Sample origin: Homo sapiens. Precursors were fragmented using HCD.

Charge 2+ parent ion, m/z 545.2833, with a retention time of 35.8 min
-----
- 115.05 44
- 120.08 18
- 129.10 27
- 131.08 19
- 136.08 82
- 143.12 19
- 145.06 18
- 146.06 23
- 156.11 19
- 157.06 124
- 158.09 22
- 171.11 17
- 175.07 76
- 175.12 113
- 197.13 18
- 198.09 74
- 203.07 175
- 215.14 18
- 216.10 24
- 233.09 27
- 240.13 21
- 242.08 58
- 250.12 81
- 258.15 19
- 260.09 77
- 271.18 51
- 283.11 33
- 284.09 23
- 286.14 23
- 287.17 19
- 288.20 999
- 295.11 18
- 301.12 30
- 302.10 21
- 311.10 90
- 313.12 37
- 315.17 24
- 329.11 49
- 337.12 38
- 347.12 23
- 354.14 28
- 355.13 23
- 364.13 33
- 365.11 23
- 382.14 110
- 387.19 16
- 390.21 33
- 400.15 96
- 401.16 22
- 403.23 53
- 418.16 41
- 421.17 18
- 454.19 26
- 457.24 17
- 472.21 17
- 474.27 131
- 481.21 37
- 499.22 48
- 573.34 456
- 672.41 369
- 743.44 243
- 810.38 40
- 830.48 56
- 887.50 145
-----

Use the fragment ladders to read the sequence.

The precursor ion (m/z 545.2833, charge 2+) has a neutral mass of 1088.552 Da.

y ladder (C-terminus first), start = water + proton (19.018):
y1 175.12: +156.10 = R
y2 288.20: +113.08 = L/I
y3 403.23: +115.03 = D
y4 474.27: +71.04 = A
y5 573.34: +99.07 = V
y6 672.41: +99.07 = V
y7 743.44: +71.03 = A
y8 830.48: +87.04 = S
y9 887.50: +57.02 = G
Step from the final y ion to the whole peptide (MH+): 202.06 = a mass that would fit A + M, or D + S

b ladder (N-terminus first), start = proton (1.007):
b2 203.07: +202.06 = a mass that would fit A + M, or D + S
b3 260.09: +57.02 = G
b4 347.12: +87.03 = S
b5 418.16: +71.04 = A

Result: [202.06 Da]GSAVVADLR, incomplete where a mass is shown. Each L may be isoleucine.

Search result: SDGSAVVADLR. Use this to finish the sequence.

- SD: calculated 202.059, observed 202.06
The peptide's calculated mass is 1088.546 Da.

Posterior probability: 0.99
Peak assignments: int AV-CO 143.12, int GS 145.06, y1-NH3 158.09, int AV 171.11, a2 175.07, y1 175.12, int GSA-H2O 198.09, b2 203.07, int GSA 216.10, int SAV-H2O 240.13, b3-H2O 242.08, int SAV 258.15, b3 260.09, y2-NH3 271.18, int VAD 286.14, y5²⁺ 287.17, y2 288.20, int GSAV 315.17, b4-H2O 329.11, b4 347.12, b5-H2O 400.15, y3 403.23, b5 418.16, y4-NH3 457.24, y4 474.27, b6-H2O 499.22, y5 573.34, y6 672.41, y7 743.44, y8 830.48, y9 887.50